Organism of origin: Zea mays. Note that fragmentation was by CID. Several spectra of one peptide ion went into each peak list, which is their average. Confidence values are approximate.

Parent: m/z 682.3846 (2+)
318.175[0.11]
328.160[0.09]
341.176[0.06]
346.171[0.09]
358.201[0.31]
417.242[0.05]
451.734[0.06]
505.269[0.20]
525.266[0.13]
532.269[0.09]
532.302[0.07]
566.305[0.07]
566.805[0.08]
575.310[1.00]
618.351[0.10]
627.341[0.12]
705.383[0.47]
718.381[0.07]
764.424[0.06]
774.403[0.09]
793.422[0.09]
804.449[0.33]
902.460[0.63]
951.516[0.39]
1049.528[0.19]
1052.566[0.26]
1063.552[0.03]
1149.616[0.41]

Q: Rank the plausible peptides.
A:
#1 TLPTFVSLFPNK (0.99)

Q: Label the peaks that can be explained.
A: internal PTF-H2O (328.160); y3-NH3 (341.176); internal PTF (346.171); y3 (358.201); y4 (505.269); internal PTFVS (532.269); y10-H2O++ (566.305); y10-H2O++ M+1 (566.805); y10++ (575.310); y5 (618.351); y6 (705.383); y7 (804.449); y8 (951.516); y9 (1052.566); y10 (1149.616)